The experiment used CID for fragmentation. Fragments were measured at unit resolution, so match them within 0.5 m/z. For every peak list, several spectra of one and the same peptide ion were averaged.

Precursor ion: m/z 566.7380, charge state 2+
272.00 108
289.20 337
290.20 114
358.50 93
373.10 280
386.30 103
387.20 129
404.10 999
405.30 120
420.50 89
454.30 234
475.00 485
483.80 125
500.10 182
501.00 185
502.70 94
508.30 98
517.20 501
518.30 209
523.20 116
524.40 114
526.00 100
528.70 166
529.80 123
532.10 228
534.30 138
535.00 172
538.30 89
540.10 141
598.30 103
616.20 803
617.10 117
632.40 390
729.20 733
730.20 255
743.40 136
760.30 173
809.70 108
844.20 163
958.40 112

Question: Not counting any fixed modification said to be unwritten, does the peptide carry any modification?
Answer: Yes, it carries cyclisation to pyroglutamate on Q1 and oxidation on M3.

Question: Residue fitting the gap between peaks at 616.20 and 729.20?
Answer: A residue mass of 113.08, that of leucine or isoleucine (L/I), matches the observed gap of 113.00.

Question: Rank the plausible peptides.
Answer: Q(pyro)NM(ox)QDLDNR
Probability: 0.99

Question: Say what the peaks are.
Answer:
404.10	y(3)
616.20	b(5)
729.20	b(6)
517.20	y(4)
632.40	y(5)
289.20	y(2)
373.10	b(3)
730.20	b(6) isotope
454.30	y(7)^2
518.30	y(4) isotope
501.00	b(4)
760.30	y(6)
844.20	b(7)
405.30	y(3) isotope
617.10	b(5) isotope
958.40	b(8)

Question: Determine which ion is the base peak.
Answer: The annotation at m/z 404.10 is y(3), which stands for the last 3 residues (DNR), charge 1+.

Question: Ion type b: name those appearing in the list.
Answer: b3, b4, b5, b6, b7 and b8.

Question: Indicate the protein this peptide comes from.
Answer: Protein yop1 (yop1, Q9UU91), residues 9 to 17.